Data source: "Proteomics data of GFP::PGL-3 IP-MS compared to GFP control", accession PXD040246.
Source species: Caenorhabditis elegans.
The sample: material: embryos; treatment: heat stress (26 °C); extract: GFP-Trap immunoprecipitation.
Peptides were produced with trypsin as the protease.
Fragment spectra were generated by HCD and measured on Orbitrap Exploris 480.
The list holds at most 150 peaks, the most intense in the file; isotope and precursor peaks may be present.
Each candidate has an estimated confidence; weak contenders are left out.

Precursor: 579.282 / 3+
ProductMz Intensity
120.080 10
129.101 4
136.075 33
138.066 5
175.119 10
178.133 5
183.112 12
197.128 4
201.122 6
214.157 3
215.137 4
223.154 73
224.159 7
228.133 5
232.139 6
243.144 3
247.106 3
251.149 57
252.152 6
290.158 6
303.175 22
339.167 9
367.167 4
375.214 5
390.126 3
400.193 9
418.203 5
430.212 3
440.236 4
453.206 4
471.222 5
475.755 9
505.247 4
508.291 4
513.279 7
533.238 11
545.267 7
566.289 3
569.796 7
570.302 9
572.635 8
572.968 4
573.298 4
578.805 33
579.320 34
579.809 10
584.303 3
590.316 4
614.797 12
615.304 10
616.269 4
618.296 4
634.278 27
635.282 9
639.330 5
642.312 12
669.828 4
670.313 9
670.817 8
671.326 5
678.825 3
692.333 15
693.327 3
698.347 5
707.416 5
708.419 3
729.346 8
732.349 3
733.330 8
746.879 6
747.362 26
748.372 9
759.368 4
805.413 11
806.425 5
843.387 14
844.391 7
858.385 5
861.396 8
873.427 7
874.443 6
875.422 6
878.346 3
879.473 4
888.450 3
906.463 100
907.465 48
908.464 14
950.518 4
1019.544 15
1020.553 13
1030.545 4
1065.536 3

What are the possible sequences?
EVQNLNYQLTDDQR, 0.99

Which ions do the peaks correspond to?
y1+ (175.12), y2+ (303.18), y3+ (418.20), y5+ (634.28), y6+ (747.36), y7+ (875.42), b4+ (471.22), b5+ (584.30), b6+ (698.35), y3-H2O+ (400.19), y5-H2O+ (616.27), y6-H2O+ (729.35), b3-H2O+ (339.17), b4-H2O+ (453.21), b5-H2O+ (566.29), a2+ (201.12), imm(Y) (136.08), y5+ isotope (635.28), y6+ isotope (748.37)

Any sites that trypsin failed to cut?
Zero.

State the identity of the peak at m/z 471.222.
m/z 471.222 corresponds to b4+, i.e. the first 4 residues (EVQN), charge 1+.

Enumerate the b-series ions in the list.
b4, b5 and b6.

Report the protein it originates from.
Intermediate filament protein ifb-1 (ifb-1, Q19289), residues 365 to 378.